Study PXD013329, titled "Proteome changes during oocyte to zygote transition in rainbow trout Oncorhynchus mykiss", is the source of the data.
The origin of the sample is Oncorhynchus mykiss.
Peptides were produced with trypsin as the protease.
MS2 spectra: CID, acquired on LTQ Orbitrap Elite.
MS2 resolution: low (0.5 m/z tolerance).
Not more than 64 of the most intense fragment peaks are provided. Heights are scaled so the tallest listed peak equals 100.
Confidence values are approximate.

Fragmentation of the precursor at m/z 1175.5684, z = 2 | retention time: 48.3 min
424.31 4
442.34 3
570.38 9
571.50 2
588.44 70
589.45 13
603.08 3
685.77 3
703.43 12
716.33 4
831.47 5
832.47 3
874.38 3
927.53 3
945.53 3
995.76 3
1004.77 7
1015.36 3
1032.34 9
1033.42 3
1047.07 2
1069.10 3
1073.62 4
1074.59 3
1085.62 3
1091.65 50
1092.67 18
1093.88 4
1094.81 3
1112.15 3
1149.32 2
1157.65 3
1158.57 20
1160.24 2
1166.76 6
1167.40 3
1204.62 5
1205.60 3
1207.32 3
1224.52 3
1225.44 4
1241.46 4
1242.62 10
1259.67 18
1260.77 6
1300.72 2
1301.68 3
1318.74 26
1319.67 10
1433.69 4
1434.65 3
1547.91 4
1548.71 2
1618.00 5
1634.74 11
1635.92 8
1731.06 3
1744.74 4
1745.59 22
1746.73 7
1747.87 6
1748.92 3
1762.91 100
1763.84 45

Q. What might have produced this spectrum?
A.
1) VNEMEISNDNLPYKDPSGSIK 99%

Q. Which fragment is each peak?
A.
m/z 588.44: y6
m/z 703.43: y7
m/z 831.47: y8
m/z 1091.65: y10
m/z 1204.62: y11
m/z 1318.74: y12
m/z 1433.69: y13
m/z 1547.91: y14
m/z 1634.74: y15
m/z 1069.10: y19^2
m/z 716.33: b6
m/z 1032.34: b9
m/z 1259.67: b11
m/z 1762.91: b15
m/z 570.38: y6-18
m/z 1073.62: y10-18
m/z 1300.72: y12-18
m/z 1301.68: y12-17
m/z 1015.36: b9-17
m/z 1241.46: b11-18
m/z 1242.62: b11-17
m/z 1744.74: b15-18
m/z 1166.76: prec-18^2
m/z 571.50: y6-18 iso1
m/z 589.45: y6 iso1
m/z 832.47: y8 iso1
m/z 1033.42: b9 iso1
m/z 1092.67: y10 iso1
m/z 1205.60: y11 iso1
m/z 1260.77: b11 iso1
m/z 1319.67: y12 iso1
m/z 1434.65: y13 iso1
m/z 1635.92: y15 iso1
m/z 1763.84: b15 iso1

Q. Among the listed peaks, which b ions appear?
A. b6, b9, b11 and b15.

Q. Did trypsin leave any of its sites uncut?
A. 1 found, after K14.